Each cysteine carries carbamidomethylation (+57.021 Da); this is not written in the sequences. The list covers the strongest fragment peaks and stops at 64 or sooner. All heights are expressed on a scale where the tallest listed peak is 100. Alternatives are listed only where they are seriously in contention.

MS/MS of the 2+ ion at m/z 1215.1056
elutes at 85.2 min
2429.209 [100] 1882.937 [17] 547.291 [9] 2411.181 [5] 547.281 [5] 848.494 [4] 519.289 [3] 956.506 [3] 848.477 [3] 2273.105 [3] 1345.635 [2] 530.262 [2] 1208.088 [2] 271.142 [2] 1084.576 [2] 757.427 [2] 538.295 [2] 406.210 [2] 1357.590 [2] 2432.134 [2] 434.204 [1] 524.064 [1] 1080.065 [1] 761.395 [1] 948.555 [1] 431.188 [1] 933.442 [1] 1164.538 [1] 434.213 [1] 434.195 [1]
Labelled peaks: 761.395: y6; 933.442: y8; 1345.635: y12; 1882.937: y17; 2273.105: y20; 271.142: b3; 434.204: b4; 547.291: b5; 757.427: b7; 956.506: b9; 1084.576: b10; 530.262: b5-NH3; 406.210: a4; 2429.209: p; 538.295: internal PLAQQ
First choice: GVNYIPLAQQPLSDGDWSAELR, 90%
Chemical formula: C108H165N29O35; Calculated monoisotopic mass: 2428.2023 Da; Error: -2.3 ppm; Backbone bonds with an ion: 9 of 21; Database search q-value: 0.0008; Neutral mass: 2428.197 Da; Residues whose order the peaks leave open: G1-V2, P6-L7, A8-Q9, P11-D14, G15-D16, W17-R22

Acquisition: Proteins were digested with trypsin. The measurements were made on timsTOF HT.